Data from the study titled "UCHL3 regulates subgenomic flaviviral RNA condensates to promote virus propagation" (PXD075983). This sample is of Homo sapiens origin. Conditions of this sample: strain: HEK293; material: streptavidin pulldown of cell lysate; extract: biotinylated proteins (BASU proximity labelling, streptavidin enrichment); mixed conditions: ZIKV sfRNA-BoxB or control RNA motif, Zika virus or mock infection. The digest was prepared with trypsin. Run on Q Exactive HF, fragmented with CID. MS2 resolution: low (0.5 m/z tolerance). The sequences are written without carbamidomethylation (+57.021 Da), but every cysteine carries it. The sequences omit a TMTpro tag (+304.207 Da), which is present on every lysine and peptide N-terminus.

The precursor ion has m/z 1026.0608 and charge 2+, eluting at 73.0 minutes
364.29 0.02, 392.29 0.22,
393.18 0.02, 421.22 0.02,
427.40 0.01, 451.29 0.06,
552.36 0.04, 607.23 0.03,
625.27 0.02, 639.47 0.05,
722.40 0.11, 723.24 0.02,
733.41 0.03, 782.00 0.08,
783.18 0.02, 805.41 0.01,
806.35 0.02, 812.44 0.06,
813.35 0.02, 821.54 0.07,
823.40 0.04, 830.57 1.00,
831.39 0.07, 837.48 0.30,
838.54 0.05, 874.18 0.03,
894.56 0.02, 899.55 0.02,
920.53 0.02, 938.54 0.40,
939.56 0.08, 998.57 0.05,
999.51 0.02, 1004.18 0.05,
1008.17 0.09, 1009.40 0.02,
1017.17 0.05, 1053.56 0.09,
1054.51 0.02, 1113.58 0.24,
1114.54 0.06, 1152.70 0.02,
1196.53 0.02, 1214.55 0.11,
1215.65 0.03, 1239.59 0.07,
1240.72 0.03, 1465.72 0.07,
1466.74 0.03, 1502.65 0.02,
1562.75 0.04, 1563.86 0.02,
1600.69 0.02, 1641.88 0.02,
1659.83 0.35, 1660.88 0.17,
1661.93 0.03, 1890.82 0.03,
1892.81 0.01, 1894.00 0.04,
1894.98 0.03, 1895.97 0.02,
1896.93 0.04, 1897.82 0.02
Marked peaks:
451.29: y1 +K
552.36: y2 +T
639.47: y3 +S
837.48: y5 +PT
938.54: y6 +T
1053.56: y7 +D
1152.70: y8 +V
1239.59: y9 +S
1465.72: y11 +PE
733.41: y11++
1562.75: y12 +P
782.00: y12++
1659.83: y13 +P
830.57: y13++
392.29: b1 +S
812.44: b5
899.55: b6 +S
998.57: b7 +V
1113.58: b8 +D
1214.55: b9 +T
722.40: y4-H2O
920.53: y6-H2O
1641.88: y13-H2O
821.54: y13-H2O++
1196.53: b9-H2O
364.29: a1
1017.17: p-H2O++
393.18: b1 isotope
723.24: y4-H2O isotope
813.35: b5 isotope
838.54: y5 isotope
939.56: y6 isotope
999.51: b7 isotope
1054.51: y7 isotope
1114.54: b8 isotope
1215.65: b9 isotope
1240.72: y9 isotope
1466.74: y11 isotope
1563.86: y12 isotope
1660.88: y13 isotope
Candidate: SPPPESVDTPTSTK (almost certain, 99%)
Explained intensity: 86% | Bond coverage: 11 of 13 | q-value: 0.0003 | Protein's organism: Homo sapiens | Order taken from the database: P4-E5, P10-T11